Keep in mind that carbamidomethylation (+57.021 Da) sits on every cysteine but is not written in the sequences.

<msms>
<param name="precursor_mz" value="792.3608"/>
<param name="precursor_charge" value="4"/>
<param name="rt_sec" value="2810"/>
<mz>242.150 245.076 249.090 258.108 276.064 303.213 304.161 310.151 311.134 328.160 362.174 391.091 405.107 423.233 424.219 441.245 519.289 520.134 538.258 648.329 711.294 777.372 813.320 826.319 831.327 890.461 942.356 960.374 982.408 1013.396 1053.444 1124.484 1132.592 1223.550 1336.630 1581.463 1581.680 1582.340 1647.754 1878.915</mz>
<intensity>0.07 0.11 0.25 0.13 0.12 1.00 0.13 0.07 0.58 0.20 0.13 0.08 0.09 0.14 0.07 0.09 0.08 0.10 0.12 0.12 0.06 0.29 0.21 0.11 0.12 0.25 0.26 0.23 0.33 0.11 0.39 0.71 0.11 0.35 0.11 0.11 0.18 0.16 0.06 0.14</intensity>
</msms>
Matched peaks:
303.213	y(2)
519.289	y(4)
648.329	y(5)
777.372	y(6)
890.461	y(7)
1132.592	y(9)
1878.915	y(15)
328.160	b(3)
441.245	b(4)
831.327	b(7)
960.374	b(8)
1647.754	y(13)-NH3
310.151	b(3)-H2O
311.134	b(3)-NH3
423.233	b(4)-H2O
424.219	b(4)-NH3
538.258	b(5)-H2O
813.320	b(7)-H2O
942.356	b(8)-H2O
1013.396	b(9)-H2O
242.150	internal QI
245.076	internal DE
258.108	internal QE
276.064	internal DC
391.091	internal DCD
405.107	internal CDE
520.134	internal DCDE
Best candidate: QAQIDCDEAQETLQEQM(ox)NKLEETDKR
P(correct): 90%
Also possible: none
Monoisotopic mass: 3165.4190 Da
Precursor mass error: -1.6 ppm
Matched intensity: 62%
Backbone bonds with an ion: 11 of 25
Probable co-eluting peptide: M(ox)TLVAAGVDYEDER/2 at m/z 792.86, with b(2) 249.090, y(2) 304.161, b(3) 362.174, y(5) 711.294, y(6) 826.319, y(8) 982.408, y(9) 1053.444, y(10) 1124.484, y(11) 1223.550, y(12) 1336.630

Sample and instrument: Derived from Schistosoma mansoni. Conditions of this sample: material: esophageal fragment of adult worm; time: adult, 45 days after mouse infection. Enzyme used for proteolysis: trypsin. The spectra were recorded on Q Exactive HF.